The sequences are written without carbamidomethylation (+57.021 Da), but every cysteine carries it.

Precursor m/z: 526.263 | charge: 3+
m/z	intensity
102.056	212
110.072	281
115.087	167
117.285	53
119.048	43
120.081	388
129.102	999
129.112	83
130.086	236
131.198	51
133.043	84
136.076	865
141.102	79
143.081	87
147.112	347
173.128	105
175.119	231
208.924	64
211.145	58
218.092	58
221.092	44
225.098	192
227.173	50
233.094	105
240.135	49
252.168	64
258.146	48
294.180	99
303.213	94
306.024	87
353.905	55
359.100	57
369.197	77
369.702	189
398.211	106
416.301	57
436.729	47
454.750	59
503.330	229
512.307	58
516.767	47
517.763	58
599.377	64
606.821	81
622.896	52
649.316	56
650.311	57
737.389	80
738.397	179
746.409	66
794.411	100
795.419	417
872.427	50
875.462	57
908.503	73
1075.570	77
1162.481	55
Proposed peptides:
1) YNSHSLENESIKR	99%
PTMs: none; Neutral mass: 1575.767 Da
Fragment annotation:
* 102.056 = imm. E
* 110.072 = imm. H
* 129.112 = imm. R
* 136.076 = imm. Y
* 175.119 = y1
* 252.168 = y4++
* 303.213 = y2
* 416.301 = y3
* 503.330 = y4
* 606.821 = y10++
* 746.409 = y6
* 875.462 = y7
* 1075.570 = y9

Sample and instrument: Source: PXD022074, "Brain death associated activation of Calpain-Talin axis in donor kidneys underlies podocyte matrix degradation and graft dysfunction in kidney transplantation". In terms of species, the sample is from Homo sapiens. Recorded for this sample: run type: fraction series; material: kidney cortex biopsy, pooled; fraction: gel slice 11. The peptides result from digestion with trypsin. Spectra from Q Exactive HF.